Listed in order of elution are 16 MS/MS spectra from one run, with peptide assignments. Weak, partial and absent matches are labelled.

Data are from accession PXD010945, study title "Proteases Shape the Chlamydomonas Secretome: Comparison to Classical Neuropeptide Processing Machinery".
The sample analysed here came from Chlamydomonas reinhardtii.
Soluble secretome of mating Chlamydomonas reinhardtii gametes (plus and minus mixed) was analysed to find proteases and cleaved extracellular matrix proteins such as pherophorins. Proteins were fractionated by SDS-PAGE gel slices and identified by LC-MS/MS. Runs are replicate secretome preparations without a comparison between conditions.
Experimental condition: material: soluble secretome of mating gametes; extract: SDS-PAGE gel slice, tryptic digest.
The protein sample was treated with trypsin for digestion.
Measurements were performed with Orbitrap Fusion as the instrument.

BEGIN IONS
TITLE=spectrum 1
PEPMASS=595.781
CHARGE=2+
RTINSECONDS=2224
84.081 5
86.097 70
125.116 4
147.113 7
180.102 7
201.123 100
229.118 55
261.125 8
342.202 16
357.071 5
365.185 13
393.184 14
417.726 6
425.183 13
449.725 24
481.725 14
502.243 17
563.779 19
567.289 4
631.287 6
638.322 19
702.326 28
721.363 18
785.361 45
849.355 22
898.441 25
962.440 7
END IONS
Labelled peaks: {"a2": 201.123, "immonium L/I": 86.097, "b2": 229.118, "y7-CH4SO": 785.361, "y6": 702.326, "y8-CH4SO": 898.441, "y8-CH4SO²⁺": 449.725, "y7": 849.355, "precursor-CH4SO²⁺": 563.779, "y6-CH4SO": 638.322, "y4": 502.243, "b3": 342.202, "y8²⁺": 481.725, "y7-CH4SO²⁺": 393.184, "y7²⁺": 425.183, "y3": 365.185, "int(IM(ox))": 261.125, "y8": 962.440, "y1": 147.113, "y5": 631.287, "immonium K-NH3": 84.081, "y5-CH4SO": 567.289}
Sequence: DIIM(ox)AEHM(ox)AK
How sure: almost certain, 99%
PTMs: oxidation on M4 and oxidation on M8
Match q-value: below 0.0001

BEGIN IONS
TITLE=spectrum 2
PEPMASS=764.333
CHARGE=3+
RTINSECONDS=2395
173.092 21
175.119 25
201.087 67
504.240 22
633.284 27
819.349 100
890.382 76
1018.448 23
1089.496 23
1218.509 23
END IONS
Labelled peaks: {"y7": 819.349, "y8": 890.382, "b2": 201.087, "y5": 633.284, "y1": 175.119, "y11": 1089.496, "y12": 1218.509, "y10": 1018.448, "y4": 504.240, "a2": 173.092}
Sequence: AEEEAGTAGKEEAGAAGEEEAER
How sure: highly likely, 90%
PTMs: none
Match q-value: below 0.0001

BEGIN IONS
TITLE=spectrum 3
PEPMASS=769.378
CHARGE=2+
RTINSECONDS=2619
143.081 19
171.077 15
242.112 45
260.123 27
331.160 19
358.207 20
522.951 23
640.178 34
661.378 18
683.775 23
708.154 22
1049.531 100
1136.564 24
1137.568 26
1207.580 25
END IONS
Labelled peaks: {"y10": 1049.531, "b3-H2O": 242.112, "b3": 260.123, "y11 13C": 1137.568, "y12": 1207.580, "y11": 1136.564, "y3": 358.207, "int(AA)": 143.081, "b4": 331.160, "b2-H2O": 171.077}
Sequence: STAAASPSSSYAVNPK
How sure: highly likely, 90%
PTMs: none
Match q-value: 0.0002

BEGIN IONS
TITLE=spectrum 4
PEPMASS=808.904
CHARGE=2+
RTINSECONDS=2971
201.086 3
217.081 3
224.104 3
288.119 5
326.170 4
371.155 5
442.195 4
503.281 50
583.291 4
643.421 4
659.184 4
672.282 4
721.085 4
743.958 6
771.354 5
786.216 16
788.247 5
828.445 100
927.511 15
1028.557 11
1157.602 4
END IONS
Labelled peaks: {"y8": 828.445, "y5": 503.281, "y9": 927.511, "y10": 1028.557, "int(SEA)": 288.119, "b4-H2O": 371.155, "b8-H2O": 771.354, "b7-H2O": 672.282, "b5-H2O": 442.195, "y11": 1157.602, "int(PVE)": 326.170, "int(EA)": 201.086, "int(SE)": 217.081}
Sequence: ATSEAETVPVEPASTK
How sure: highly likely, 90%
PTMs: none
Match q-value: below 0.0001

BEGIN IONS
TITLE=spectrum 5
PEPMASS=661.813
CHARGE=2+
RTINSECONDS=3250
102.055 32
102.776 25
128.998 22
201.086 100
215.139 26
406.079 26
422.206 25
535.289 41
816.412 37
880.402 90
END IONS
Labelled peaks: {"b2": 201.086, "y7": 880.402, "y4": 535.289, "y7-CH4SO": 816.412, "a1": 102.055, "y3": 422.206}
Sequence: EALETDELM(ox)QK
How sure: highly likely, 90%
PTMs: oxidation on M9
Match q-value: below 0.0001

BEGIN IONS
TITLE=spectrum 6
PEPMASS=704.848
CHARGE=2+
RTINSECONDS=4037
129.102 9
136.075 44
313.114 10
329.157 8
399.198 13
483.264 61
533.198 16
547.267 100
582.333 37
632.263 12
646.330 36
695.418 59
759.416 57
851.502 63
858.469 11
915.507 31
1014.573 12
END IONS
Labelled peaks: {"y4": 547.267, "y4-CH4SO": 483.264, "y6-CH4SO": 695.418, "y6": 759.416, "immonium Y": 136.075, "y5-CH4SO": 582.333, "y5": 646.330, "y8": 915.507, "b6-H2O": 533.198, "b7-H2O": 632.263, "y9-CH4SO": 1014.573, "b4-H2O": 313.114}
Sequence: ESGGYGVIVPQM(ox)R
How sure: highly likely, 90%
PTMs: oxidation on M12
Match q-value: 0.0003

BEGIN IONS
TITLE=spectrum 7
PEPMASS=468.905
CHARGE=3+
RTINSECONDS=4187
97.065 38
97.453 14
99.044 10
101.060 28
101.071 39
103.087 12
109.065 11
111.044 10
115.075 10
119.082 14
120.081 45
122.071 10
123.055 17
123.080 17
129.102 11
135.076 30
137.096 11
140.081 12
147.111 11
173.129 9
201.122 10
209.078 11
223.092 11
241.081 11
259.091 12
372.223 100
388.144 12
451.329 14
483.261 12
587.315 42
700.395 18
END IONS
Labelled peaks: {"y4": 372.223, "immonium F": 120.081, "y6": 587.315, "immonium Q": 101.071, "y7": 700.395, "y5-NH3": 483.261, "y1-H2O": 129.102, "y1": 147.111, "a2": 201.122}
Sequence: VEEEFALSQPGAK
How sure: highly likely, 90%
PTMs: none
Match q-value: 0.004

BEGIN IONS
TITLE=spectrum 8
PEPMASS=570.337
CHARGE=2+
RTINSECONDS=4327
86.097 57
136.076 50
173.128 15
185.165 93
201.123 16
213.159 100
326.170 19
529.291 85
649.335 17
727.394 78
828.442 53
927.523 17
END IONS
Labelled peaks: {"b2": 213.159, "a2": 185.165, "y5": 529.291, "y7": 727.394, "immonium L/I": 86.097, "y8": 828.442, "int(PDL)": 326.170, "int(VT)": 201.123, "int(VT-CO)": 173.128}
Sequence: VLVTPTPDLGK
How sure: highly likely, 90%
PTMs: none
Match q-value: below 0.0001

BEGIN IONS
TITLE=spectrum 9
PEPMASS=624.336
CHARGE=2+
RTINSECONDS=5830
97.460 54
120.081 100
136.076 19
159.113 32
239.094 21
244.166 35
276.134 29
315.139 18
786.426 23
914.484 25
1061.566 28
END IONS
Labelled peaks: {"immonium F": 120.081, "y2": 244.166, "a2": 159.113, "int(FQ)": 276.134, "y10": 1061.566, "y9": 914.484, "y8": 786.426}
Sequence: SVFQEIAASAPK
How sure: highly likely, 90%
PTMs: none
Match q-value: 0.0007

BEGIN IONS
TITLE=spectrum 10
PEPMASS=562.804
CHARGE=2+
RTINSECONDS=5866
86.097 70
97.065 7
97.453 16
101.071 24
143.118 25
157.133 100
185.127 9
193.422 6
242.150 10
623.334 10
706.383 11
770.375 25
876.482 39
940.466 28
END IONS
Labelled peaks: {"a2": 157.133, "immonium L/I": 86.097, "y8-CH4SO": 876.482, "y8": 940.466, "y6": 770.375, "y5": 623.334, "b3": 242.150, "b2": 185.127}
Sequence: AIGIM(ox)TDFLK
How sure: highly likely, 90%
PTMs: oxidation on M5
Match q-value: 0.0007

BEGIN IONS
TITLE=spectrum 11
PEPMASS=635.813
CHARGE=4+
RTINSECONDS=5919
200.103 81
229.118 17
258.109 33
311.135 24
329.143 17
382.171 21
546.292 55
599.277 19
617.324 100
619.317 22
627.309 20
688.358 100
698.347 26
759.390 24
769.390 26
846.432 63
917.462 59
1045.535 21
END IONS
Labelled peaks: {"y7": 688.358, "y6": 617.324, "int(QA)": 200.103, "y9": 846.432, "y10": 917.462, "y5": 546.292, "b3": 258.109, "b8": 698.347, "b9": 769.390, "int(AEQ-H2O)": 311.135, "y8": 759.390, "y11": 1045.535, "b7": 627.309, "int(AEQ)": 329.143, "int(EV)": 229.118}
Sequence: AGEVQAAAAGAAEQAQAQASAAAAEAQK
How sure: highly likely, 90%
PTMs: none
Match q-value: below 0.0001

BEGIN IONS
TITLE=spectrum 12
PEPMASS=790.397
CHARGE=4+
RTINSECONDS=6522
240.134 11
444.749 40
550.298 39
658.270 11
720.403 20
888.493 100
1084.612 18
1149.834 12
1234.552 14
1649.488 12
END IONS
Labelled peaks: {"y9": 888.493, "y9²⁺": 444.749, "y5": 550.298, "y7": 720.403, "y11": 1084.612, "y4²⁺": 240.134, "int(PNTEES)": 658.270}
Sequence: VVGDVLANSTSVGM(ox)APNTEESPVPAAVAGQFK
How sure: about even, 60%

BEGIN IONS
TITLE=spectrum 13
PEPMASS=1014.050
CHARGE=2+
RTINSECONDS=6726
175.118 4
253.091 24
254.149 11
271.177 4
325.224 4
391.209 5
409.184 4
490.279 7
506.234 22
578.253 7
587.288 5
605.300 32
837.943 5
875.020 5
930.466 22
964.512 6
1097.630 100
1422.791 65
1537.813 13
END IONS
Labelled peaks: {"y9": 1097.630, "y12": 1422.791, "b6": 605.300, "int(HD)": 253.091, "int(PGVHD)": 506.234, "b9": 930.466, "y13": 1537.813, "b3": 254.149, "b5": 490.279, "y17²⁺": 964.512, "y14²⁺": 837.943, "int(PGVH)": 391.209, "b6-H2O": 587.288, "int(GVHD)": 409.184, "y1": 175.118}
Sequence: VPGVHDPLDPELTILQQR
How sure: highly likely, 90%
PTMs: none
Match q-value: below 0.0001

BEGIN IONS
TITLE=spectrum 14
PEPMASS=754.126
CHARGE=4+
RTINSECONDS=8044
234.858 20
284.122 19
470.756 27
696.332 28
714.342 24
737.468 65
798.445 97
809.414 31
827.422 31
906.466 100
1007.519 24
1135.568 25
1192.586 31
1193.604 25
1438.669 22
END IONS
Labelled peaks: {"y8": 906.466, "y12": 1192.586, "b10": 827.422, "y7": 809.414, "y6": 696.332, "y11": 1135.568, "y9": 1007.519, "b9": 714.342, "int(ADP)": 284.122}
Sequence: AGSADAVAALLAAGADPDAAAAGGATPLYEAASR
How sure: about even, 60%

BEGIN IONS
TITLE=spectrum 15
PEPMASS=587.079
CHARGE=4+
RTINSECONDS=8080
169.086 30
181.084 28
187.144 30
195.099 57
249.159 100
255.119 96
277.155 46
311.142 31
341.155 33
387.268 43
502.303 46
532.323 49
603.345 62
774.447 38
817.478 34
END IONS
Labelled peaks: {"a2": 249.159, "y5": 603.345, "y4": 502.303, "b2": 277.155, "y3": 387.268, "y7": 817.478}
Sequence: IYIVDEDGKPVSIVTLTDVLR
How sure: highly likely, 90%
PTMs: none
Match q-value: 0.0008

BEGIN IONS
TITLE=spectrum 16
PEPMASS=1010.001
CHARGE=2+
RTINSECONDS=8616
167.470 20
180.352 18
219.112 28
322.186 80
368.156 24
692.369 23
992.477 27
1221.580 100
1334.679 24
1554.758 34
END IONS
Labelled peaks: {"y11": 1221.580, "y2": 322.186, "y14": 1554.758, "b2": 219.112, "y9": 992.477, "y12": 1334.679, "y6": 692.369}
Sequence: FAVFGYITQGQDALADFR
How sure: highly likely, 90%
PTMs: none
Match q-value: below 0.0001